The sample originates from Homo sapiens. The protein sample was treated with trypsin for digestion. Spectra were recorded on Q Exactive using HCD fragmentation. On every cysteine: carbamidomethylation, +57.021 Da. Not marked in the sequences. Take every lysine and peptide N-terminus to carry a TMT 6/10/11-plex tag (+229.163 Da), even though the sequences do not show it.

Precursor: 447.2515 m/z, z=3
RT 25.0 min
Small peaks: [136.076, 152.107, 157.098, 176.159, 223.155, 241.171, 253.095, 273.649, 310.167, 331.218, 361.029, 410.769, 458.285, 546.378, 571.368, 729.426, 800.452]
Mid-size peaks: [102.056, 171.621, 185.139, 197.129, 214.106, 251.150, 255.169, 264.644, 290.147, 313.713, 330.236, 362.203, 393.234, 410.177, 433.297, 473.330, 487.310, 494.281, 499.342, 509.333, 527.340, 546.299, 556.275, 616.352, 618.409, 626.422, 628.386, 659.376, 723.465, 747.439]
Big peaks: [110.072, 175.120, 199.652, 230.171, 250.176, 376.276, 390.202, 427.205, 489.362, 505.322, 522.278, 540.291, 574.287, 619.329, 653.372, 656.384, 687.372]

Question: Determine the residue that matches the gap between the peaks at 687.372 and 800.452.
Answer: Taking the difference yields 113.080, in agreement with leucine or isoleucine (L/I), residue mass 113.084.

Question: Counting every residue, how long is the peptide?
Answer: Length: 9 residues.

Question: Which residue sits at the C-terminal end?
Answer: R, arginine.

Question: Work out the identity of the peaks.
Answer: 175.12 -> y1, 290.15 -> y2, 427.21 -> y3, 214.11 -> y3²⁺, 540.29 -> y4, 653.37 -> y5, 390.20 -> b1, 574.29 -> b3, 687.37 -> b4, 800.45 -> b5, 410.18 -> y3-NH3, 522.28 -> y4-H2O, 556.28 -> b3-H2O, 362.20 -> a1, 659.38 -> a4, 223.16 -> internal LH-CO, 251.15 -> internal LH, 253.10 -> internal HD, 110.07 -> imm(H), 230.17 -> cleaved tag

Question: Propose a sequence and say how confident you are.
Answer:
1) CPSIILHDR (99%)

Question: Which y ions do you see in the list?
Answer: y1, y2, y3, y4 and y5.

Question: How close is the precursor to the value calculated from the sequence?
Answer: Taking 447.2500 as the calculated m/z, the error equals +3.4 ppm.

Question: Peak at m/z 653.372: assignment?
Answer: Assignment for m/z 653.372: y5, i.e. the last 5 residues (ILHDR), charge 1+.

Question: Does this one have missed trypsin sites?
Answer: No missed sites.